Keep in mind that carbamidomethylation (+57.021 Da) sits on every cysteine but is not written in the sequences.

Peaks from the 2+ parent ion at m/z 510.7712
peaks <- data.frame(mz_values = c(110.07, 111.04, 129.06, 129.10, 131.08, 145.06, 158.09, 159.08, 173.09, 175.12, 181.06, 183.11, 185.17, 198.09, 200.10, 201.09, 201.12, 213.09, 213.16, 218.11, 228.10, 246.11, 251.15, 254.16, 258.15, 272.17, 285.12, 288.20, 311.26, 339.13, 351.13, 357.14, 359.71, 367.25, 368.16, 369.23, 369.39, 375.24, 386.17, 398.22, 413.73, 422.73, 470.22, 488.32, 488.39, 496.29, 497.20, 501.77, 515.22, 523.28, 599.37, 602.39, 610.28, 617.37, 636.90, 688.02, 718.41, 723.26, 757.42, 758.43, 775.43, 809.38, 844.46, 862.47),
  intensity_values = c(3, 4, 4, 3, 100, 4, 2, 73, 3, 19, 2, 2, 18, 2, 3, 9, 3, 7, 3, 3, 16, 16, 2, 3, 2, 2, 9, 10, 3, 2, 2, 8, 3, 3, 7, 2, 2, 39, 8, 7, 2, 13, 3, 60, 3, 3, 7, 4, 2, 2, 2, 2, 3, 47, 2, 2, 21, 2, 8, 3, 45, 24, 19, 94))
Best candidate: SASGTQ(deam)LSLR
Match confidence: 99%
Modifications: deamidation on Q6
Theoretical neutral mass: 1019.5247 Da
Precursor mass error: +3.0 ppm
Bond coverage: 8 of 9
Protein: Ephrin type-A receptor 1 (EPHA1, P21709)
Location: 342-351
Protein's organism: Homo sapiens
Neutral mass: 1019.528 Da
Residues the ladder does not order: S1-A2
Ion assignments: y1 = 175.12; y2 = 288.20; y3 = 375.24; y4 = 488.32; y5 = 617.37; y6 = 718.41; y6++ = 359.71; y7 = 775.43; y8 = 862.47; b2 = 159.08; b3 = 246.11; y1-NH3 = 158.09; y7-H2O = 757.42; y8-H2O = 844.46; y8-H2O++ = 422.73; b3-H2O = 228.10; b4-H2O = 285.12; b5-H2O = 386.17; b6-H2O = 515.22; a2 = 131.08; a3 = 218.11; parent-H2O++ = 501.77; int(SG) = 145.06; int(LS-H2O) = 183.11; int(LS) = 201.12

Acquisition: The sample under study is from Homo sapiens. Fragmentation technique: HCD.